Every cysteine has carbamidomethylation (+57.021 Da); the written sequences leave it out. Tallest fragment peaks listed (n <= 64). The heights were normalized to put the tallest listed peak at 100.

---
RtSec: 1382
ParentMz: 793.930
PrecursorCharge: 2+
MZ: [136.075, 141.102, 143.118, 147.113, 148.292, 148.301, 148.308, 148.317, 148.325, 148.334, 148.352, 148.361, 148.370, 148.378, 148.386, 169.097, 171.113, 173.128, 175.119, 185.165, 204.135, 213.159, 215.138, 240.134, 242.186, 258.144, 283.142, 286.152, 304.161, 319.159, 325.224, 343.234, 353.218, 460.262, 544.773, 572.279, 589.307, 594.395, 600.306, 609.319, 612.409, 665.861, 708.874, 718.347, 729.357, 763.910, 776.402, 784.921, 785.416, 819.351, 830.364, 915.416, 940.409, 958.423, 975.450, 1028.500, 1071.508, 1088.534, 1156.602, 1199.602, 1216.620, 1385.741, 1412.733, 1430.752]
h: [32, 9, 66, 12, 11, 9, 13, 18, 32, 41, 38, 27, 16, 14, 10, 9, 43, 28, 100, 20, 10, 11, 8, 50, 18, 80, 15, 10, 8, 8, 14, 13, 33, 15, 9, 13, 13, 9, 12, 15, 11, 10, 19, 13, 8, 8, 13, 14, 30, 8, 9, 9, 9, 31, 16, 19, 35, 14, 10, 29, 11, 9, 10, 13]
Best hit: GISIKLQEEERER - confident
PTMs: none | Formula: C66H115N21O24 | Calculated monoisotopic mass: 1585.8424 Da | Bonds covered: 10 of 12 | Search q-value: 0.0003 | Taxon: Homo sapiens | Stretches of unproven order: G1-I2, Q7-E8
Labelled peaks: y1 = 175.119; b3 = 258.144; a2 = 143.118; b3-H2O = 240.134; b2 = 171.113; y8-NH3 = 1071.508; b4-H2O = 353.218; y7-NH3 = 958.423; parent-NH3 2+ = 785.416; y9-NH3 = 1199.602; y11 2+ = 708.874; internal IK = 242.186; y7 = 975.450; y3 = 460.262; y8 = 1088.534; parent-H2O 2+ = 784.921; y4 = 589.307; y5 = 718.347; y4-NH3 = 572.279; y9-NH3 2+ = 600.306; y9 = 1216.620; b6 = 612.409; b12 = 1412.733; y2-H2O = 286.152; y8 2+ = 544.773; b6-H2O = 594.395; y6-NH3 = 830.364; y2 = 304.161

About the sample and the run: The sample was sourced from Homo sapiens. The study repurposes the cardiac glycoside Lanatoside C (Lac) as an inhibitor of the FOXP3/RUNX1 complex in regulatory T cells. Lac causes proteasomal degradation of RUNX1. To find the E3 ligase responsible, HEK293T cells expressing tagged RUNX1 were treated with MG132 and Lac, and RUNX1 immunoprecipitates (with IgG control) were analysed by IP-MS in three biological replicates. Recorded for this sample: strain: HEK293T expressing RUNX1-Clu-Myc; genotype: overexpression of RUNX1-Clu-Myc; treatment: MG132 then Lanatoside C; dose: MG132 5 µM; time: MG132 1 h, then Lanatoside C 6 h. The peptides result from digestion with trypsin. How were the spectra acquired? On Orbitrap Fusion Lumos, using HCD.